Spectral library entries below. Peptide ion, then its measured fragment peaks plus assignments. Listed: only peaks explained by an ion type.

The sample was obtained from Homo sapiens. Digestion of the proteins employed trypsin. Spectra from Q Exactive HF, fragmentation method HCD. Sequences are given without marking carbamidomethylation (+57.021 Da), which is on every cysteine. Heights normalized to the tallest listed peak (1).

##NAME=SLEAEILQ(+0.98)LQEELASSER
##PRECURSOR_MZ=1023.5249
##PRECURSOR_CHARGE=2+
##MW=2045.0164
mz	norm. int.	label
173.129	0.383	a2
175.120	1.000	y1
201.125	0.475	b2
243.135	0.284	int LE
401.204	0.334	b4
478.227	0.378	y4
512.240	0.359	b5-H2O
530.249	0.448	b5
549.266	0.315	y5
643.327	0.323	b6
791.394	0.297	y7
885.447	0.265	b8
920.441	0.481	y8
1048.505	0.675	y9
1161.587	0.726	y10
1290.630	0.751	y11
1403.705	0.837	y12
1516.759	0.331	y13
Chance of being right: 0.99